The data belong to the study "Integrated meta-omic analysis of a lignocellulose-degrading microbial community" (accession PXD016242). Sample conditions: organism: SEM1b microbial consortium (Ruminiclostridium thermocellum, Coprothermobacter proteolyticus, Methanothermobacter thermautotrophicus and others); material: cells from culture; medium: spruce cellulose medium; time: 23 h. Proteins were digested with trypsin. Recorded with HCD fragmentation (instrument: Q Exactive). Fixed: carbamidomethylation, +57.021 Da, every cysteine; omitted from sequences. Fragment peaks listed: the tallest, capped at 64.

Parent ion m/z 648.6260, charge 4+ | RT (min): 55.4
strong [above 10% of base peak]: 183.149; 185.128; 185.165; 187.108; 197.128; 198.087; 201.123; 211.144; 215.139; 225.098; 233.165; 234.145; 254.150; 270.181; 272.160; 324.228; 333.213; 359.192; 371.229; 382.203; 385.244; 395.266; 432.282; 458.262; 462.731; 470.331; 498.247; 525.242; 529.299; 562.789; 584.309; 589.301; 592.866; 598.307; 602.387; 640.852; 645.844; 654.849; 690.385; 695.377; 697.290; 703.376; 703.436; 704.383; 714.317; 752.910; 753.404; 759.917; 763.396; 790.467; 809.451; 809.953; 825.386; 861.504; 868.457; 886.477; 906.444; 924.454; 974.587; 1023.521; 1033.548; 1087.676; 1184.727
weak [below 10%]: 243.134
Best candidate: HSSGGVGDKVSLAIVPLLASTGLVVSK [99%]
Modified residues: none
Chemical formula: C115H199N31O36
Calculated mass: 2590.4694 Da
Mass error: +2.1 ppm
Intensity explained: 80%
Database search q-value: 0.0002
Measured neutral mass: 2590.475 Da
Residues the ladder does not order: H1-S2, S3-V6, G7-D8, S11-L12, G22-L23, S26-K27
Interpreted peaks:
* 654.849 = b14^2
* 211.144 = PL internal
* 861.504 = y9
* 183.149 = PL-28 internal
* 790.467 = y8
* 598.307 = b13^2
* 704.383 = b15^2
* 974.587 = y10
* 234.145 = y2
* 1184.727 = y12
* 602.387 = y6
* 333.213 = y3
* 324.228 = PLL internal
* 225.098 = b2
* 525.242 = b6
* 272.160 = SLA internal
* 697.290 = b8
* 703.436 = y7
* 185.128 = LA internal
* 432.282 = y4
* 592.866 = y12^2
* 201.123 = SL internal
* 589.301 = b13-18^2
* 809.953 = b17^2 13C
* 187.108 = VS internal
* 809.451 = b17^2
* 924.454 = b10
* 371.229 = VSLA internal
* 645.844 = b14-18^2
* 562.789 = b12^2
* 906.444 = b10-18
* 395.266 = PLLA internal
* 270.181 = GLV internal
* 825.386 = b9
* 1087.676 = y11
* 385.244 = SLAI internal
* 197.128 = VP internal
* 254.150 = SLA-18 internal
* 462.731 = b10^2
* 752.910 = b16^2
* 359.192 = STGL internal
* 695.377 = b15-18^2